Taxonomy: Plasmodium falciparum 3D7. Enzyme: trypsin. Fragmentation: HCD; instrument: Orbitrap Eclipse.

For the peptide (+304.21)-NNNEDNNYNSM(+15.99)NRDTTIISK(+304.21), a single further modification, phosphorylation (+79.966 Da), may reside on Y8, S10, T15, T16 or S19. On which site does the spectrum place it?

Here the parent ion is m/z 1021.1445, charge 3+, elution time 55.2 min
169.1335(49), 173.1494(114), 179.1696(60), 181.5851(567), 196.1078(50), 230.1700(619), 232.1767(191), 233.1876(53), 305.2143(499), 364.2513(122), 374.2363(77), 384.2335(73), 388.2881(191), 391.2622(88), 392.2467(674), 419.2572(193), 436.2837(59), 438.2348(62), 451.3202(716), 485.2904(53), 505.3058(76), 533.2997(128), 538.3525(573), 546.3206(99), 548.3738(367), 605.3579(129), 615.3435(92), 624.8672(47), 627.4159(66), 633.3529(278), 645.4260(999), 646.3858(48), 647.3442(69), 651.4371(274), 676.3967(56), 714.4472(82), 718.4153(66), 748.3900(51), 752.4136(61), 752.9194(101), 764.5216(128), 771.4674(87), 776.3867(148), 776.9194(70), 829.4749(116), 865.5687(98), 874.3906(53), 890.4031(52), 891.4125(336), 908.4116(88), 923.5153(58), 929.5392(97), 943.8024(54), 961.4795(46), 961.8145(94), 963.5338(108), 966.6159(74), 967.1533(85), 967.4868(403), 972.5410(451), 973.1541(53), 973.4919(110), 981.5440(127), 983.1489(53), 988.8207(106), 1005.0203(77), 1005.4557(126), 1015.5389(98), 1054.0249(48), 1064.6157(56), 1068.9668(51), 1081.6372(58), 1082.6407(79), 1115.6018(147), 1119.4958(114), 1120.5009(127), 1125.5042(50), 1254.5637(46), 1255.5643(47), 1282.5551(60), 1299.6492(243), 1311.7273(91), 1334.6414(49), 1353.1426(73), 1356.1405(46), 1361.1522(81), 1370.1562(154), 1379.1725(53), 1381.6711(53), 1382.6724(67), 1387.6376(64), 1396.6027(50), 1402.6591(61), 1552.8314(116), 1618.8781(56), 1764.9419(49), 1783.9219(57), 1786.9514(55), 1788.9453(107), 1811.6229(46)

Ion(s) b8 at 1282.5551 and b9 at 1396.6027: match for S10, no match for Y8. Take y9^2+ at 676.3967, y6 at 966.6159 and y7 at 1081.6372: this evidence fits S10 and not T15. The observation of y5 at 865.5687, y6 at 966.6159 and y7 at 1081.6372 is consistent with S10 and inconsistent with T16. The answer is S10, corresponding to (+304.21)-NNNEDNNYNS(+79.97)M(+15.99)NRDTTIISK(+304.21).

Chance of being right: 0.95
Ions assigned:
y1	451.3202
y2	538.3525
y3	651.4371
y4	764.5216
y5	865.5687
y6	966.6159
y7	1081.6372
y9^2+	676.3967
b1	419.2572
b2	533.2997
b3	647.3442
b4	776.3867
b5	891.4125
b6	1005.4557
b7	1119.4958
b8	1282.5551
b9	1396.6027
y7-NH3	1064.6157
b5-NH3	874.3906
a1	391.2622
a2	505.3058
a4	748.3900
a8	1254.5637
whole tag	305.2143
b7 M+1	1120.5009
a8 M+1	1255.5643